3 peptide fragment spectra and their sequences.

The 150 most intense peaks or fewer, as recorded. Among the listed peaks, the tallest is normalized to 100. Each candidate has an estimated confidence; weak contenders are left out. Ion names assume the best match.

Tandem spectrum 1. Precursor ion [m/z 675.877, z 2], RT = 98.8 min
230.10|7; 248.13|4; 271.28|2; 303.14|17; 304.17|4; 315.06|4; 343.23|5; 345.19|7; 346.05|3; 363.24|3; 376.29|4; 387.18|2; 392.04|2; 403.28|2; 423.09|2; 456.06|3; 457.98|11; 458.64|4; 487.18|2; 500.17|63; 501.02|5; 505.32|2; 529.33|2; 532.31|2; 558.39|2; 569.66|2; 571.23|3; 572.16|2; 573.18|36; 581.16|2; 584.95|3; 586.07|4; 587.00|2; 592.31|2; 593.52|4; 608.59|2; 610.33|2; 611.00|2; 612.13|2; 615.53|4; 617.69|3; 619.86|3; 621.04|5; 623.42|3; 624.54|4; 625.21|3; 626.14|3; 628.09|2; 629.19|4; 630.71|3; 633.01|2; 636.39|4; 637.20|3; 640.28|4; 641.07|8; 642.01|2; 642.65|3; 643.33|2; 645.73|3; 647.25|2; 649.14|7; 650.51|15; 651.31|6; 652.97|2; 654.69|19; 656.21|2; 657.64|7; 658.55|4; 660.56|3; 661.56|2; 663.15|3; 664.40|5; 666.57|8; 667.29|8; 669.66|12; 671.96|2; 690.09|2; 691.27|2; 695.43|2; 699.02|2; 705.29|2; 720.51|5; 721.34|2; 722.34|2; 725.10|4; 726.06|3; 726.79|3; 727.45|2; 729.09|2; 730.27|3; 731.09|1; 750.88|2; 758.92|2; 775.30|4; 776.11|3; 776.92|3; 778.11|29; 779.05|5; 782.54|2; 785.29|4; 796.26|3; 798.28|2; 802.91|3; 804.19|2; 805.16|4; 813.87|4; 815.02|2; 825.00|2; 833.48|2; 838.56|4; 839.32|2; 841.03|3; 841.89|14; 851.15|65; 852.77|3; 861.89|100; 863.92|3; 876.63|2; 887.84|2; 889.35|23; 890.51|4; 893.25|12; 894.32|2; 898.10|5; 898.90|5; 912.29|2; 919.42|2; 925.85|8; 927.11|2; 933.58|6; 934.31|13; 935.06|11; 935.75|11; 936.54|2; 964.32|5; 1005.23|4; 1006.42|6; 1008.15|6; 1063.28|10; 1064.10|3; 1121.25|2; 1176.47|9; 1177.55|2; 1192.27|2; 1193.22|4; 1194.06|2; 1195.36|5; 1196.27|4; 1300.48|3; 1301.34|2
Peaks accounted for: 500.17 [y4], 778.11 [y6 +YD], 893.25 [y7 +D], 457.98 [b2 +(tmt)-ID], 573.18 [b3 +D], 851.15 [b5 +YD], 964.32 [b6 +I], 1063.28 [b7 +V], 1176.47 [b8 +I], 315.06 [a1], 666.57 [parent-H2O++], 501.02 [y4 iso1], 779.05 [y6 iso1], 894.32 [y7 iso1], 1064.10 [b7 iso1], 1177.55 [b8 iso1]
Match: (tmt)-IDDYDIVIR 99%
Theoretical neutral mass: 1349.7394 Da
Order taken from the database: I1-D2, Y4-D5

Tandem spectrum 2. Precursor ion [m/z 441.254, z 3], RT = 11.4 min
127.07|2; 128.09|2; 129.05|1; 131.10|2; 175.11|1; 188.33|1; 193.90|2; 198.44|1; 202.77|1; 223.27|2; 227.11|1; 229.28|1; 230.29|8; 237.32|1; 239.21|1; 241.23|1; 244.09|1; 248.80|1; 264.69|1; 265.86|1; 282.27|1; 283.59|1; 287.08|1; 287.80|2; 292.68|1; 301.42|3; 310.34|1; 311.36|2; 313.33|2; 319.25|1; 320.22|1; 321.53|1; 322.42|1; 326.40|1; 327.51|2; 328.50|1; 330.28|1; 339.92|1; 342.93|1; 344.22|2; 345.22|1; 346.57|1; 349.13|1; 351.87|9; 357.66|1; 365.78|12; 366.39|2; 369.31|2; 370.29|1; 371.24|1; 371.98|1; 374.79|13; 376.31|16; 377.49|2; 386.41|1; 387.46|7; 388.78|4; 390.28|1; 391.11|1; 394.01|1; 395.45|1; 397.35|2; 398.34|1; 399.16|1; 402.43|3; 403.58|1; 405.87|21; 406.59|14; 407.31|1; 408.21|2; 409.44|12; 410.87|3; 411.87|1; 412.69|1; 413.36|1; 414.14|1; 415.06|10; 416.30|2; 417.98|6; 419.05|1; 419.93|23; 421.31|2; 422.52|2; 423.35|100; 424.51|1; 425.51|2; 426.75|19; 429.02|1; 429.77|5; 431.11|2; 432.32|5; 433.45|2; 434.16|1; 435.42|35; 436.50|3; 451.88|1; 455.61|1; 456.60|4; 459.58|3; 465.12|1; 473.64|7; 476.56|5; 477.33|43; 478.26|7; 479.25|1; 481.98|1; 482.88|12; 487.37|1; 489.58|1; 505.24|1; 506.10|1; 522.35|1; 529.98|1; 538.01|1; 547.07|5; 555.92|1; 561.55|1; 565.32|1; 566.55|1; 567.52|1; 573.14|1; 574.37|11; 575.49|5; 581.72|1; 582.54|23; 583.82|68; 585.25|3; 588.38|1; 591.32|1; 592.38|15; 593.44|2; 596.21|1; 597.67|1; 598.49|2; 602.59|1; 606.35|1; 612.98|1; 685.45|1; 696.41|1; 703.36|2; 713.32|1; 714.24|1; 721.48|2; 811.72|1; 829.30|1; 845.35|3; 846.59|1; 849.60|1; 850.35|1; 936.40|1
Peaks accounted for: 376.31 [y1 +K(tmt)], 477.33 [y2 +T], 592.38 [y3 +D], 721.48 [y4 +E], 193.90 [b1++ +(tmt)-R], 301.42 [b3++ +SQ], 365.78 [b4++ +E], 845.35 [b5 +D], 423.35 [b5++], 574.37 [y3-H2O], 435.42 [parent-H2O+++], 377.49 [y1 iso1], 478.26 [y2 iso1], 575.49 [y3-H2O iso1], 593.44 [y3 iso1]
Match: (tmt)-RSQEDTK(tmt) 99%
Theoretical neutral mass: 1320.7403 Da
Order taken from the database: S2-Q3

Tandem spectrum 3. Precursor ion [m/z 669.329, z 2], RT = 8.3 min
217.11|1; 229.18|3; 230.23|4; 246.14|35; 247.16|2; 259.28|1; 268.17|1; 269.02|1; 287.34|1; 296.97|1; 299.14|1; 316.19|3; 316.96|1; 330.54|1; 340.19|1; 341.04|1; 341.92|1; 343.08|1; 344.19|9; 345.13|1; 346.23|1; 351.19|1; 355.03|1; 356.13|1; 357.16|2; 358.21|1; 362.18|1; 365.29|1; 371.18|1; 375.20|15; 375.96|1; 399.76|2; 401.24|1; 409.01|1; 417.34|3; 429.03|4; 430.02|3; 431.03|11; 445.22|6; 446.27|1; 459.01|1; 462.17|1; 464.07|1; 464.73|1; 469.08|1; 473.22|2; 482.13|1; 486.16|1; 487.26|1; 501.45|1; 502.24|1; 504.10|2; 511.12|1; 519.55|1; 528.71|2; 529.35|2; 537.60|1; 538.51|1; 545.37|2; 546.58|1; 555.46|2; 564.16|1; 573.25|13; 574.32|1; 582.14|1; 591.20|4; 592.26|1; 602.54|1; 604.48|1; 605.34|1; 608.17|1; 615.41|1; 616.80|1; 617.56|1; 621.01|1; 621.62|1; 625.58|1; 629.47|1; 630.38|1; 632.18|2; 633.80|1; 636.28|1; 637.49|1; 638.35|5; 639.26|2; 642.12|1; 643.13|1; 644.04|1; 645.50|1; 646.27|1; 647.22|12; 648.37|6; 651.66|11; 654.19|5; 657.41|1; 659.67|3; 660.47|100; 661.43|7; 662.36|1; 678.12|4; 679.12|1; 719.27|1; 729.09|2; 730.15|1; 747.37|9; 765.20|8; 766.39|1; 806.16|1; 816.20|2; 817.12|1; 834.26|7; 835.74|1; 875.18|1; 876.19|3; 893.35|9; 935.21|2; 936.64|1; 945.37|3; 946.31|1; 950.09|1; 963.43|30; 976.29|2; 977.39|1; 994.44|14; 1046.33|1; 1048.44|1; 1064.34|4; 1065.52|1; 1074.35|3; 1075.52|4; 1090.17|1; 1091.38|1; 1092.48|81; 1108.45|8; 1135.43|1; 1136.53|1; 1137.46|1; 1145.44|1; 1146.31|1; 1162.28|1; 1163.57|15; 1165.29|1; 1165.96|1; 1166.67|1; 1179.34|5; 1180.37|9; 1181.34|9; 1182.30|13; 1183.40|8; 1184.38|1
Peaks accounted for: 246.14 [y2 +AR], 375.20 [y3 +E], 591.20 [y5 +SE], 765.20 [y7 +SS], 893.35 [y8 +Q], 994.44 [y9 +T], 344.19 [b1 +(tmt)-N], 445.22 [b2 +T], 747.37 [b5 +QSS], 834.26 [b6 +S], 963.43 [b7 +E], 1092.48 [b8 +E], 1163.57 [b9 +A], 229.18 [y2-NH3], 357.16 [y3-H2O], 945.37 [b7-H2O], 1075.52 [b8-NH3], 316.19 [a1], 417.34 [a2], 545.37 [a3], 573.25 [b3 or y5-H2O], 660.47 [parent-H2O++], 446.27 [b2 iso1], 592.26 [y5 iso1], 766.39 [y7 iso1], 946.31 [b7-H2O iso1]
Match: (tmt)-NTQSSSEEAR 99%
Theoretical neutral mass: 1336.6422 Da
Order taken from the database: none

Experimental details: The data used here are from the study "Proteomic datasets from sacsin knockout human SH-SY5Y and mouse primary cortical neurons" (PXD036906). The sample comes from Mus musculus. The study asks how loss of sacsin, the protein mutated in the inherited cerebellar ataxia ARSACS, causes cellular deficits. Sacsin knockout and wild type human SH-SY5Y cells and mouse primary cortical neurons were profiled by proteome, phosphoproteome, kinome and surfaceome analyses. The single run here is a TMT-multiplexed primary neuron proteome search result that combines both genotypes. Protease for the digest: trypsin. Precursors were fragmented using CID. The fragment scans are low resolution (about ±0.5 m/z).